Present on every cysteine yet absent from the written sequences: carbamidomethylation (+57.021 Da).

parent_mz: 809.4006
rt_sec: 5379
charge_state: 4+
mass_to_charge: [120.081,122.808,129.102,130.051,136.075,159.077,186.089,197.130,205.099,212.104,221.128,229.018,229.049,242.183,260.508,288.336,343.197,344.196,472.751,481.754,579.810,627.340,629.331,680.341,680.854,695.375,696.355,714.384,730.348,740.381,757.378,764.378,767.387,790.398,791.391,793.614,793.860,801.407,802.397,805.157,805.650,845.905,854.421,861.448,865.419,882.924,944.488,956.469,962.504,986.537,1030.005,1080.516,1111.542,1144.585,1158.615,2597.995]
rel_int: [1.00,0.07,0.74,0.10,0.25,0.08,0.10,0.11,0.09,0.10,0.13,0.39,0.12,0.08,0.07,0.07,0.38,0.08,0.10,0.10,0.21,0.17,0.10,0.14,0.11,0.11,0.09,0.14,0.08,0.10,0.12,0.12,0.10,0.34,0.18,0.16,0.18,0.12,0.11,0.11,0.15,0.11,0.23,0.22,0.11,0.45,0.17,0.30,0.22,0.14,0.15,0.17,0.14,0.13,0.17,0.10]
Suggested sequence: KQIDAASFTLTFFGQGYSQGTGTDKNKPNI, probability 0.90
Monoisotopic mass: 3233.5993 Da | Mass error: -8.0 ppm | Matched intensity: 59% | Bonds covered: 14 of 29 | From protein: Saccharopine dehydrogenase-like oxidoreductase (SCCPDH, Q8NBX0) | Precursor neutral mass: 3233.573 Da
Interpreted peaks: b2-H2O++ (120.081), Y immonium (136.075), AS internal (159.077), GQ internal (186.089), FG internal (205.099), PN internal (212.104), y3 (343.197), b9-H2O++ (472.751), b9++ (481.754), b11-H2O++ (579.810), b6 (627.340), y13++ (680.341), b7-H2O (696.355), b7 (714.384), y15++ (790.398), precursor-NH3++++ (805.157), y16-NH3++ (845.905), y16++ (854.421), b8 (861.448), y17++ (882.924), b9-H2O (944.488), y18++ (956.469), b9 (962.504), y9 (986.537), y19++ (1030.005), y20++ (1080.516), y11 (1144.585), b11-H2O (1158.615)

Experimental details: The sample comes from Homo sapiens. Recorded for this sample: material: frontal cortex; clinical group: Alzheimer's disease. Protein digestion was performed with Lys-N. Fragment spectra were generated by HCD and measured on Orbitrap Eclipse.